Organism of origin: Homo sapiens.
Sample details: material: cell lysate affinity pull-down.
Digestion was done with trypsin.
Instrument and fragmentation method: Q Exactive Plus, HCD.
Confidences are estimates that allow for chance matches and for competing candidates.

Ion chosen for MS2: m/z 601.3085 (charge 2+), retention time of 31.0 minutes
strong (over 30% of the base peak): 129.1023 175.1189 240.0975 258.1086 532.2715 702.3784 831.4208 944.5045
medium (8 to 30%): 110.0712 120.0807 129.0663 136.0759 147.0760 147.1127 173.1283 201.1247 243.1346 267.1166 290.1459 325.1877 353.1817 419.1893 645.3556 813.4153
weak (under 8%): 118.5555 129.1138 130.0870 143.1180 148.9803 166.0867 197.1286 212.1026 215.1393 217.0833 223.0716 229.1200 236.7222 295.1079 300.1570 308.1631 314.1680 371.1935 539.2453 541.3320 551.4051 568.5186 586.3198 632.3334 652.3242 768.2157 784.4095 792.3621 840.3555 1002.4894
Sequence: EQIEGLIEDR
ID confidence: near certain, 99%
Close rivals: none in contention
Mods: none | Error: +3.2 ppm | Explained intensity: 62% | Bonds covered: 8 of 9 | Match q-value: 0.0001 | Protein: Coiled-coil domain-containing protein 77 (CCDC77, Q9BR77) | Position in protein: 241-250 | Organism: Homo sapiens | Measured neutral mass: 1200.602 Da | Residues the ladder does not order: E1-Q2
Peak labels:
* 175.12 = y1
* 290.15 = y2
* 419.19 = y3
* 532.27 = y4
* 645.36 = y5
* 702.38 = y6
* 831.42 = y7
* 944.50 = y8
* 258.11 = b2
* 371.19 = b3
* 813.42 = y7-H2O
* 240.10 = b2-H2O
* 353.18 = b3-H2O
* 539.25 = b5-H2O
* 652.32 = b6-H2O
* 215.14 = int IE-CO
* 243.13 = int IE
* 300.16 = int IEG
* 129.11 = R immonium